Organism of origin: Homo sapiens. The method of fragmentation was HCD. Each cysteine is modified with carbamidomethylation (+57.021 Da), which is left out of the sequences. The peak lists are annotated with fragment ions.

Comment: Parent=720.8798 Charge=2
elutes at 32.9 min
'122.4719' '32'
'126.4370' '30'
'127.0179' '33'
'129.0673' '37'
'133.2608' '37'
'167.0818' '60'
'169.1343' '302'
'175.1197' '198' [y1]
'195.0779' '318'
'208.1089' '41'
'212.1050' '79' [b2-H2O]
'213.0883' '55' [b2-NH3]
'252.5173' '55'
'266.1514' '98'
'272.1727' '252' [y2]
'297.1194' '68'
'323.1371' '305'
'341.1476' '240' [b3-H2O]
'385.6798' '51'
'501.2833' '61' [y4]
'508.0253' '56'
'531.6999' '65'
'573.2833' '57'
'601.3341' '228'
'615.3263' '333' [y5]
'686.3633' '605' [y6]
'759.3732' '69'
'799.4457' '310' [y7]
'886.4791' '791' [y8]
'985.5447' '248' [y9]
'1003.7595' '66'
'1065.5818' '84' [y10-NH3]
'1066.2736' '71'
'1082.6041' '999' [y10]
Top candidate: QTQ[+0.9840]PVSLANTQPR
Estimated confidence: fair
Alternative assignments: Q[+0.9840]TQPVSLANTQPR, speculative
Too few site-determining ions to place the modification firmly.
Measured neutral mass: 1439.745 Da